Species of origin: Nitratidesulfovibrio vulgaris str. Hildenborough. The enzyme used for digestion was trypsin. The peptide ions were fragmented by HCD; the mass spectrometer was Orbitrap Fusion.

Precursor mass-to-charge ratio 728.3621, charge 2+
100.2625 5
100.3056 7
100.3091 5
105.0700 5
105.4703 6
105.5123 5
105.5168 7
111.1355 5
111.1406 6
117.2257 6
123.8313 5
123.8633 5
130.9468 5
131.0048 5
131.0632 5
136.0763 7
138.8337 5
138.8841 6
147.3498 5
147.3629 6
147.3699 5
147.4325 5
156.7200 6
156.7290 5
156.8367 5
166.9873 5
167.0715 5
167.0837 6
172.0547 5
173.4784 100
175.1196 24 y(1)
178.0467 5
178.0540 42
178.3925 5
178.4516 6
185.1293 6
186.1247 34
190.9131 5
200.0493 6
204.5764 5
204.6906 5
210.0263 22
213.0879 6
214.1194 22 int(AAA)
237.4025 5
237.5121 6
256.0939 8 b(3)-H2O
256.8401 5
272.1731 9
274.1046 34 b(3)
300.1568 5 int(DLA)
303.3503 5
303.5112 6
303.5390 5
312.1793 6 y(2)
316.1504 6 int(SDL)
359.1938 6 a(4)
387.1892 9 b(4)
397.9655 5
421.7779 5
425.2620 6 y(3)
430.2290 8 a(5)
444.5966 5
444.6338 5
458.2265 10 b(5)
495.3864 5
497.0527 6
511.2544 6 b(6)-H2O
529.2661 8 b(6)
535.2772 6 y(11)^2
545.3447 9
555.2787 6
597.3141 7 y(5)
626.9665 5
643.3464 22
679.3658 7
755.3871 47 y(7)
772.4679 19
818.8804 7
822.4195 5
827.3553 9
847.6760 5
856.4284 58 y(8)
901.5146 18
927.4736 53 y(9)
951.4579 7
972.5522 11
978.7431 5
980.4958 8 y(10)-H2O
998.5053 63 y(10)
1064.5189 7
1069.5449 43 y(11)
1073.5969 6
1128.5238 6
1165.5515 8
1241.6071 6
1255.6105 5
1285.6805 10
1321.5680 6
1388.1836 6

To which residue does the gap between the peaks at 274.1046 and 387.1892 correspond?
Measured gap 113.0846 versus residue mass 113.0841: a match to leucine or isoleucine (L/I).

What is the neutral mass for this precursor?
A neutral mass of 1454.710 Da follows from (m/z − 1.00728) × 2.

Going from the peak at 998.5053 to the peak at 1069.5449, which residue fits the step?
Between the peaks lies a gap of 71.0396, matching alanine (A), for which the residue mass is 71.0371.

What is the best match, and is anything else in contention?
ASDLAAATGTGDIHR (confidence 0.99)

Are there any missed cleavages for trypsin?
No missed cleavages.

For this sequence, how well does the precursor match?
Calculated m/z: 728.3630; error: -1.2 ppm.

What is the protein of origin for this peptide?
Glycoside hydrolase family 57 N-terminal domain-containing protein (DVU_2472, Q728Y0), residues 476 to 490.

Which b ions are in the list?
b3, b4, b5 and b6.